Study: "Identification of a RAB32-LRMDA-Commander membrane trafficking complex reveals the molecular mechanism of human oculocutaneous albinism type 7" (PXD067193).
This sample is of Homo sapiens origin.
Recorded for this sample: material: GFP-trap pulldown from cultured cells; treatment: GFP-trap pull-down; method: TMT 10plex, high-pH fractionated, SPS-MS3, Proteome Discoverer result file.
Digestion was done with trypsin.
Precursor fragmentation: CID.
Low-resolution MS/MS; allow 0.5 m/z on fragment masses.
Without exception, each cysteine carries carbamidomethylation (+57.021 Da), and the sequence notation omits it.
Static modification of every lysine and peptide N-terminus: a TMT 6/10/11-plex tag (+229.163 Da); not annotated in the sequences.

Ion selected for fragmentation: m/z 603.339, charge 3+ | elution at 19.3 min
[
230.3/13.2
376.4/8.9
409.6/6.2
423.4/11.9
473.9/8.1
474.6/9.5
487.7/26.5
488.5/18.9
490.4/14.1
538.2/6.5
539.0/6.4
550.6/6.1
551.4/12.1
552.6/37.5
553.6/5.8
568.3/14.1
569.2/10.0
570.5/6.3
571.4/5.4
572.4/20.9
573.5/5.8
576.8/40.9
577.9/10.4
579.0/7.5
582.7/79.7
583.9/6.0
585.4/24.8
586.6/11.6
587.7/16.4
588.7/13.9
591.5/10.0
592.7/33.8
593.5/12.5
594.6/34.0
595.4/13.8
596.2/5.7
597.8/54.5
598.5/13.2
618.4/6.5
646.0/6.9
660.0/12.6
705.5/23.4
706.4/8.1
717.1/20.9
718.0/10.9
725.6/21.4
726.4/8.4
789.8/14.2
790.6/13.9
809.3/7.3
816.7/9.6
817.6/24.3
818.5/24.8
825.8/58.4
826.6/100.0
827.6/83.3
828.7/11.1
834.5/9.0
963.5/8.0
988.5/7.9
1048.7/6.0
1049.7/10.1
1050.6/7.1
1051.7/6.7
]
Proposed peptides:
  EKEEESQNK, high, 99%
Modifications: only the fixed ones
Theoretical neutral mass: 1806.9932 Da
Matched intensity: 25%
Bonds covered: 7 of 8
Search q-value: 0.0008
Neutral mass: 1806.995 Da
Order not fixed by the main ion series: K2-E3
Fragment ions:
[
230.3/13.2 (?)
376.4/8.9 (y_1)
409.6/6.2 (?)
423.4/11.9 (b_3++)
473.9/8.1 (?)
474.6/9.5 (?)
487.7/26.5 (b_4++)
488.5/18.9 (?)
490.4/14.1 (y_2)
538.2/6.5 (?)
539.0/6.4 (?)
550.6/6.1 (?)
551.4/12.1 (?)
552.6/37.5 (b_5++)
553.6/5.8 (?)
568.3/14.1 (?)
569.2/10.0 (?)
570.5/6.3 (?)
571.4/5.4 (?)
572.4/20.9 (?)
573.5/5.8 (?)
576.8/40.9 (?)
577.9/10.4 (?)
579.0/7.5 (?)
582.7/79.7 (?)
583.9/6.0 (?)
585.4/24.8 (?)
586.6/11.6 (?)
587.7/16.4 (?)
588.7/13.9 (?)
591.5/10.0 (?)
592.7/33.8 (?)
593.5/12.5 (?)
594.6/34.0 (?)
595.4/13.8 (?)
596.2/5.7 (?)
597.8/54.5 (precursor-H2O+++)
598.5/13.2 (?)
618.4/6.5 (y_3)
646.0/6.9 (?)
660.0/12.6 (b_7++)
705.5/23.4 (y_4)
706.4/8.1 (y_4 M+1)
717.1/20.9 (b_8++)
718.0/10.9 (?)
725.6/21.4 (y_8++)
726.4/8.4 (?)
789.8/14.2 (?)
790.6/13.9 (?)
809.3/7.3 (?)
816.7/9.6 (?)
817.6/24.3 (a_3)
818.5/24.8 (?)
825.8/58.4 (?)
826.6/100.0 (?)
827.6/83.3 (?)
828.7/11.1 (?)
834.5/9.0 (y_5)
963.5/8.0 (y_6)
988.5/7.9 (?)
1048.7/6.0 (?)
1049.7/10.1 (?)
1050.6/7.1 (?)
1051.7/6.7 (?)
]